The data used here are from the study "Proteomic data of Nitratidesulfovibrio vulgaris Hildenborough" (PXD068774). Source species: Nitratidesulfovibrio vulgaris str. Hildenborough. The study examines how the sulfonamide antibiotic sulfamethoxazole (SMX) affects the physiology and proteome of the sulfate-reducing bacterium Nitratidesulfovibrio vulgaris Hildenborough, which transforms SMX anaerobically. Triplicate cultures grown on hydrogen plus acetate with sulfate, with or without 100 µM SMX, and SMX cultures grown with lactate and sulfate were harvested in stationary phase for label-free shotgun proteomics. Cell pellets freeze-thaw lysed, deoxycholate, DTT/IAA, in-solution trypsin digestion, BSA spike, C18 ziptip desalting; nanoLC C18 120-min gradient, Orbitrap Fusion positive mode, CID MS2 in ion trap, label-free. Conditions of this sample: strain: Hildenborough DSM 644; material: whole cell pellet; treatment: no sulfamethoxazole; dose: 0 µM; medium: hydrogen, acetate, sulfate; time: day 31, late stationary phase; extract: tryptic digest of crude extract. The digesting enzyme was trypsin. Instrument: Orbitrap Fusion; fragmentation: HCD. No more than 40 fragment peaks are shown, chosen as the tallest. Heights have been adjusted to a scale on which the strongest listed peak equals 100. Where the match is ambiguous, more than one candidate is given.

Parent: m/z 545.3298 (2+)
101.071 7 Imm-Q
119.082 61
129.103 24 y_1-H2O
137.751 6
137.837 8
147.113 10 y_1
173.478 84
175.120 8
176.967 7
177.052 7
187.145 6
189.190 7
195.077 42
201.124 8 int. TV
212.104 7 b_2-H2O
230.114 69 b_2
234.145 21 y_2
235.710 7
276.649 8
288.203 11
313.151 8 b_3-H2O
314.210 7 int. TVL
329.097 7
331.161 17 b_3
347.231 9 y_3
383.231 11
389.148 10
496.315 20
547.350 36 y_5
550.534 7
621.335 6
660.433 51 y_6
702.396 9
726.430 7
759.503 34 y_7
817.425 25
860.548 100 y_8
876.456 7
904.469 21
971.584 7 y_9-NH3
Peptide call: TQTVLSLLSK (0.99)
Modified residues: none
Chemical formula: C48H88N12O16
Bond coverage: 7 of 9
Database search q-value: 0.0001
Source protein: DNA 3'-5' helicase (DVU_0156, Q72FQ7)
Organism: Nitratidesulfovibrio vulgaris
Measured neutral mass: 1088.645 Da
Stretches of unproven order: T1-Q2, S6-L7